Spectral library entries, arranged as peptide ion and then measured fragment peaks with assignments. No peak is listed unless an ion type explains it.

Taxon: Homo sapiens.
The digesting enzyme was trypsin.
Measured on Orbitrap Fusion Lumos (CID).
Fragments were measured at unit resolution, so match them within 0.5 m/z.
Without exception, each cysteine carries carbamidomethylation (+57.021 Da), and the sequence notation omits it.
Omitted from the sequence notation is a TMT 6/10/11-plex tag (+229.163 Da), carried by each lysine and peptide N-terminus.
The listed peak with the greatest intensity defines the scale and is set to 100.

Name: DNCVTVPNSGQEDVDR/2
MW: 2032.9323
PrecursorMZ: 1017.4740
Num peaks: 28
345.25 6 b1+
389.21 7 y3+
459.18 2 b2+
504.26 4 y4+
591.26 5 a3+
619.30 7 b3+
690.36 8 a4+
718.35 14 b4+
801.34 12 y7-NH3+ or b5-H2O+
819.42 26 b5+
900.55 34 b6-H2O+
905.30 5 y8+
918.58 64 b6+
1008.61 6 p-H2O++
1116.63 100 y10+
1215.62 10 y11+
1216.65 6 b9+
1298.64 3 y12-H2O+
1316.69 21 y12+
1317.65 3 y12+ iso1
1415.72 7 y13+
1530.77 5 b12+
1575.73 4 y14+
1645.78 10 b13+
1689.70 10 y15+
1842.84 4 b15-NH3+
1859.78 11 b15+
1860.84 3 b15+ iso1
Reliability: very strong, 99%

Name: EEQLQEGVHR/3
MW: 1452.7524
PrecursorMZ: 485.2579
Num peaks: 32
175.16 8 y1+
234.68 5 y4++
290.39 11 y5-H2O++
299.22 3 y5++
308.76 13 b3++
312.23 13 y2+
354.19 13 y6-H2O++
359.21 5 b1+
363.37 8 y6++
365.27 23 b4++
411.22 10 y3+
419.97 14 y7++
429.35 5 b5++
460.21 5 a2+
468.20 70 y4+
469.29 7 y4+ iso1
479.42 11 p-H2O+++
493.71 3 b6++
522.23 3 b7++
579.27 6 y5-H2O+
597.32 78 y5+
616.31 100 b3+
617.38 11 b3+ iso1
640.52 19 b9++
712.38 5 b4-NH3+
725.43 33 y6+
726.50 5 y6+ iso1
729.36 43 b4+
730.40 8 b4+ iso1
838.45 3 y7+
857.43 9 b5+
986.47 2 b6+
Reliability: very strong, 99%

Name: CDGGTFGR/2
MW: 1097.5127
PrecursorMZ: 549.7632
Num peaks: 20
175.10 5 y1+
215.19 4 y2-NH3+
362.16 10 a1+ or y3-NH3+
379.23 4 y3+
390.20 7 b1+
505.17 99 b2+
506.18 6 b2+ iso1
540.83 41 p-H2O++
562.12 3 b3+
576.20 2 y6-H2O+
594.27 100 y6+
595.34 8 y6+ iso1
619.25 6 b4+
691.21 2 y7-H2O+
702.26 6 b5-H2O+
709.29 12 y7+
720.28 19 b5+
849.39 5 b6-H2O+
867.41 17 b6+
924.48 18 b7+
Reliability: very strong, 99%

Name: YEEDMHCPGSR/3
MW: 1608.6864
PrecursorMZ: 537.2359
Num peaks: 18
319.20 2 y3+
357.24 27 y6++
416.29 84 y4+
417.32 6 y4+ iso1
422.72 100 y7++
480.27 9 y8++
517.83 39 b6++
522.40 9 b2+
576.19 71 y5+
577.19 10 y5+ iso1
597.81 45 b7++
651.24 8 b3+
674.97 2 b9++
713.38 15 y6+
766.30 90 b4+
767.38 12 b4+ iso1
897.40 34 b5+
1034.63 5 b6+
Reliability: very strong, 99%

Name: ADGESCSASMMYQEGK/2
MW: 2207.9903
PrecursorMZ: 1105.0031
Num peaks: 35
416.24 100 b2+
417.25 21 b2+ iso1
433.29 71 y2+
434.25 16 y2+ iso1
562.31 31 y3+
563.24 12 y3+ iso1
574.28 21 a4+
602.30 52 b4+
603.32 18 b4+ iso1
673.34 24 y4-NH3+
689.27 16 b5+
690.37 52 y4+
691.41 16 y4+ iso1
849.44 23 b6+
853.47 64 y5+
936.40 25 b7+
984.53 48 y6+
985.51 37 y6+ iso1
1007.47 38 b8+
1076.42 14 b9-H2O+
1094.49 11 b9+
1115.56 14 y7+
1202.61 48 y8+
1207.47 17 b10-H2O+
1225.49 28 b10+
1273.67 24 y9+
1356.56 36 b11+
1360.67 28 y10+
1519.64 23 b12+
1520.68 63 y11+
1521.69 38 y11+ iso1
1607.71 29 y12+
1647.65 17 b13+
1776.72 35 b14+
1793.80 39 y14+
Reliability: very strong, 99%